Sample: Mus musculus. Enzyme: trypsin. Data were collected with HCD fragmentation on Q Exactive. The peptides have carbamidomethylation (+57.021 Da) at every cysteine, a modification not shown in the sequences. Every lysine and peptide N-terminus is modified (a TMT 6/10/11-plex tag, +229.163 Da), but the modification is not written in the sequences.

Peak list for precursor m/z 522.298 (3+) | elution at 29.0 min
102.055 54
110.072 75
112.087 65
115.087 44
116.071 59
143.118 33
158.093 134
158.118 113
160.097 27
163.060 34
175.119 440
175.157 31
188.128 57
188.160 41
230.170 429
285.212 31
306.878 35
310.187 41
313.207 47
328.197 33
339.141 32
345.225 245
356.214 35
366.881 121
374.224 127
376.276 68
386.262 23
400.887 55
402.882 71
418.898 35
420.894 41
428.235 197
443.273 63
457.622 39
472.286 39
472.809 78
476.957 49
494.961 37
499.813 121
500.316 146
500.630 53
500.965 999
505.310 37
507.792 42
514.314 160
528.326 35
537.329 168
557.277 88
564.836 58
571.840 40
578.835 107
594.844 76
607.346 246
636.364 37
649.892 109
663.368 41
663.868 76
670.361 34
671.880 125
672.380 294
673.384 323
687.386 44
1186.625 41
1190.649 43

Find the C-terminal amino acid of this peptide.
Residue: arginine (R).

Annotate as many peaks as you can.
500.97  parent-CH4SO+++
175.12  y1
230.17  whole tag
345.23  y3
428.24  b2-CH4SO
537.33  y7++
158.09  y1-NH3
557.28  b3-CH4SO
472.81  y6++
594.84  y8++
112.09  imm R-NH3
102.06  imm E
528.33  y7-H2O++
670.36  b4-CH4SO
328.20  y3-NH3

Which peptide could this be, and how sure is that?
M[Oxidation]DELKEGLR
Est. probability: 99%